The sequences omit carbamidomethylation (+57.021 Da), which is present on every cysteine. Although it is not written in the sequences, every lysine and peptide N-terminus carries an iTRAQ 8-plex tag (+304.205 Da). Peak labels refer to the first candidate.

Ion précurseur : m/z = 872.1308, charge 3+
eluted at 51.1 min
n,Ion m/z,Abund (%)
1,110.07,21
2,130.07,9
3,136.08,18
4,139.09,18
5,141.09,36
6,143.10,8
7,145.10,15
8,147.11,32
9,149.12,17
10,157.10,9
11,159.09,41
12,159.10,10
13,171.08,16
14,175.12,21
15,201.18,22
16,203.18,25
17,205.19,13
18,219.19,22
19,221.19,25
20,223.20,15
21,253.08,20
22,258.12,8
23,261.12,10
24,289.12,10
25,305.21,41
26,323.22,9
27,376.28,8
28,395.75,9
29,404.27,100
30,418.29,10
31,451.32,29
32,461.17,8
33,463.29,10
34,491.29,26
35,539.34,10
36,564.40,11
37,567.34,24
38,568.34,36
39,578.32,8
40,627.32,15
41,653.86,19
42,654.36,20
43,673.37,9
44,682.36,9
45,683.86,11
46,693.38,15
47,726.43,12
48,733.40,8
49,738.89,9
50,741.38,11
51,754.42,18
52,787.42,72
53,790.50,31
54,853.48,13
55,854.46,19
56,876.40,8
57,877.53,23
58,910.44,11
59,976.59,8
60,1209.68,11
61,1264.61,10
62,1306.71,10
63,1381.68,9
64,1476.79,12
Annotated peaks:
451.32 y1
564.40 y2
790.50 y4
395.75 y4^2
877.53 y5
976.59 y6
693.38 b4
910.44 b6
1381.68 b11
787.42 y12-18^2
1264.61 b10-18
159.09 immonium W
Call: M[Oxidation]GAICGLDGSVWAVSPELK
Posterior probability: 0.90
PTMs: oxidation on M1
Error: -1.9 ppm
Share of listed intensity explained: 23%
Bond coverage: 8 of 18

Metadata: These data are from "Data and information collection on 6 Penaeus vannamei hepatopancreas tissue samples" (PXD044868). This one is from Penaeus vannamei. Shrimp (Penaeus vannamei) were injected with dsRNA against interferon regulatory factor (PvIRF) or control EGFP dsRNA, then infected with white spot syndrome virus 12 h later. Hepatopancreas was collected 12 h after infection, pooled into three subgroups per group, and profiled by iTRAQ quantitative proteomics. Sample conditions: material: hepatopancreas; treatment: white spot syndrome virus infection; time: 12 h post infection. Proteolysis was carried out with trypsin. Instrument for these spectra: Q Exactive HF.